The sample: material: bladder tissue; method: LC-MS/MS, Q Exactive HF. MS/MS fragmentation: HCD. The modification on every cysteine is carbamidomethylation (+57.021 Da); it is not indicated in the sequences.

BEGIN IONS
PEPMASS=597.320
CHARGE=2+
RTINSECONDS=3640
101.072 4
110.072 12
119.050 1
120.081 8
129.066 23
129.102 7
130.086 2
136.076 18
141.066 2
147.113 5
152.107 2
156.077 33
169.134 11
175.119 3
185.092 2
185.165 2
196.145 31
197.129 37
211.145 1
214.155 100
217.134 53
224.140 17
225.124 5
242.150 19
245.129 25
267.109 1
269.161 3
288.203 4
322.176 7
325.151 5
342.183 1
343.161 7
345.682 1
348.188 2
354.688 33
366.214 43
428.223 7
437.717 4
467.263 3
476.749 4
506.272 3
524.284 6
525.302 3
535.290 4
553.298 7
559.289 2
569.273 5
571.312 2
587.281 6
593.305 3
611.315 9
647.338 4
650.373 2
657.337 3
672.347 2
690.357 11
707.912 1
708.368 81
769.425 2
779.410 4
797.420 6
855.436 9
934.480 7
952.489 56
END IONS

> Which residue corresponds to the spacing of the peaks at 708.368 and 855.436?
The two peaks differ by 147.068; this matches phenylalanine (F), residue mass 147.068.

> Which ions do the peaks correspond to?
mz,ion
156.077,y(1) +H
269.161,y(2) +L
366.214,y(3) +P
467.263,y(4) +T
524.284,y(5) +G
611.315,y(6) +S
708.368,y(7) +P
354.688,y(7)^2
855.436,y(8) +F
428.223,y(8)^2
952.489,y(9) +P
476.749,y(9)^2
242.150,b(2) +QI
506.272,y(5)-H2O
593.305,y(6)-H2O
690.357,y(7)-H2O
345.682,y(7)-H2O^2
934.480,y(9)-H2O
224.140,b(2)-H2O
225.124,b(2)-NH3
322.176,b(3)-NH3
101.072,a(1)
214.155,a(2)
185.092,PS internal
211.145,IP internal
217.134,PF-CO internal
245.129,PF internal
342.183,PFP internal
343.161,PSGT internal
553.298,PSGTPL internal
587.281,PFPSGT internal
110.072,H immonium
120.081,F immonium

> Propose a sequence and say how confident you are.
QIPFPSGTPLH [secure, 99%]

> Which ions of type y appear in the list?
y1, y2, y3, y4, y5, y6, y7, y8 and y9.

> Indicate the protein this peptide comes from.
Aminoacyl tRNA synthase complex-interacting multifunctional protein 1 (AIMP1, Q12904), residues 77 to 87.

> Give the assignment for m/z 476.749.
You are looking at y(9)^2 at m/z 476.749, which corresponds to the last 9 residues (PFPSGTPLH), charge 2+.